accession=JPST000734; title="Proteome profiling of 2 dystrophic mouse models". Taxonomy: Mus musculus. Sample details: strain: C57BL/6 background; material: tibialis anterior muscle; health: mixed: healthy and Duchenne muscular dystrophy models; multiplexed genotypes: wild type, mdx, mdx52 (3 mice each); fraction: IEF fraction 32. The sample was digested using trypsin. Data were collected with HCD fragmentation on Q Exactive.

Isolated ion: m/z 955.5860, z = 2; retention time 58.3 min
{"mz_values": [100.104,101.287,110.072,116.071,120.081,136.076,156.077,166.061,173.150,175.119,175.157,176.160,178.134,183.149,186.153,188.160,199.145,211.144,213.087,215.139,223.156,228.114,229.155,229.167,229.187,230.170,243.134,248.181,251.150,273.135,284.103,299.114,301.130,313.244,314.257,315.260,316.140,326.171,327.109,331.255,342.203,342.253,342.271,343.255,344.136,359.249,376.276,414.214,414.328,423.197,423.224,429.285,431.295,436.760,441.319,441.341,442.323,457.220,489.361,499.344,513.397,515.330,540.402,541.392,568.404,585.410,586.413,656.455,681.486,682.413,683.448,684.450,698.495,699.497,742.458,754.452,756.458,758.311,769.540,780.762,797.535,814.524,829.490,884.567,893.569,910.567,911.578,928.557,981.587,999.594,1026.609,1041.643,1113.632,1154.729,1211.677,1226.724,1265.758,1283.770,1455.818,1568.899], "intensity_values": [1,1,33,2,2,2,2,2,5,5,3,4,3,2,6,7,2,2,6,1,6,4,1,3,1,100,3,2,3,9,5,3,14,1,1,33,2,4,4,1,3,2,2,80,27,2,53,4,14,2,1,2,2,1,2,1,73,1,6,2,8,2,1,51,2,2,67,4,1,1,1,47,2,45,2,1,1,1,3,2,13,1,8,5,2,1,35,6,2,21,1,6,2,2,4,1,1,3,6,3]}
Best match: (tmt)-LVVE(me)ISDPDLPLK(tmt)
Estimated probability: 90%
PTMs: a TMT 6/10/11-plex tag on the N-terminus, methylation on E4 and a TMT 6/10/11-plex tag on K13
Theoretical neutral mass: 1909.1542 Da
Share of listed intensity explained: 74%
Source protein: Myosin-binding protein C, fast-type (Mybpc2, Q5XKE0)
Residues: 271-283
Organism: Mus musculus
Neutral mass: 1909.157 Da
Residues whose order the peaks leave open: none
Annotated peaks: 183.149 -> int LP-28, 199.145 -> int VV, 211.144 -> int LP, 213.087 -> int DP, 215.139 -> int VE(me)-28, 230.170 -> whole tag, 243.134 -> int VE(me), 315.260 -> a1, 326.171 -> int PDL, 342.203 -> int VVE(me), 343.255 -> b1, 359.249 -> y1-17, 376.276 -> y1, 414.328 -> a2, 423.224 -> int PDLP, 442.323 -> b2, 489.361 -> y2, 513.397 -> a3, 541.392 -> b3, 568.404 -> y3-18, 586.413 -> y3, 656.455 -> a4, 681.486 -> y4-18, 684.450 -> b4, 699.497 -> y4, 769.540 -> a5, 797.535 -> b5, 814.524 -> y5, 884.567 -> b6, 893.569 -> y6-18, 911.578 -> y6, 981.587 -> b7-18, 999.594 -> b7, 1026.609 -> y7, 1113.632 -> y8, 1211.677 -> b9, 1226.724 -> y9